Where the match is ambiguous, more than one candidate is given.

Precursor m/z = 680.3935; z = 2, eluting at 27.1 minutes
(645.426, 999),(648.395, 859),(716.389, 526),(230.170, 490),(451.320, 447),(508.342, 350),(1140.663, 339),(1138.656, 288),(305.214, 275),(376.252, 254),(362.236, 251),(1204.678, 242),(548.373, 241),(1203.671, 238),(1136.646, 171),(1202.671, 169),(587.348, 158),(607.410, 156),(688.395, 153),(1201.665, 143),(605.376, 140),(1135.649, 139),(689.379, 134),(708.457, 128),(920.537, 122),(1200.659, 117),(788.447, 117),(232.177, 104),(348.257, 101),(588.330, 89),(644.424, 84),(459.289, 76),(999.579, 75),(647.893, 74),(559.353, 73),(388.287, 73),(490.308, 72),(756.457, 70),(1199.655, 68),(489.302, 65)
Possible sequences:
  (+304.21)-AM(+15.99)ETVGK(+304.21) (99%)
Calculated monoisotopic mass: 1358.7725 Da
Mass error: -0.0 ppm
Explained intensity: 35%
Bond coverage: 5 of 6
Precursor neutral mass: 1358.772 Da
Order not shown by the fragments: M2-E3
Annotation: prec-CH4SO++ 648.395; y1 451.320; y2 508.342; whole tag 305.214; b1 376.252; y3 607.410; b4-CH4SO 689.379; y4 708.457; y6-CH4SO 920.537; b5-CH4SO 788.447; a1 348.257; b3-CH4SO 588.330
Probably co-isolated: (+304.21)-GPQEPPK(+304.21)/2 at m/z 680.91, with b2 459.289; y2 548.373; b3 587.348; y3 645.426; b4 716.389; y6 999.579

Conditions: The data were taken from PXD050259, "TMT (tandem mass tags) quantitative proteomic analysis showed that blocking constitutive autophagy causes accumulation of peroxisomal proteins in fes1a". The sample was prepared from Arabidopsis thaliana. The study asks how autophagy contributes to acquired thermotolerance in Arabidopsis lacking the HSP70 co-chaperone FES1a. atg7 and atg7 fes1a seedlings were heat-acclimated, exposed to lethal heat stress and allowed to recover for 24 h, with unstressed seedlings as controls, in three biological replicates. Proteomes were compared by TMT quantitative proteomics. Experimental condition: material: seedlings; medium: MS solid medium. Proteins were proteolysed with trypsin. Instrument = Q Exactive HF; fragmentation = HCD.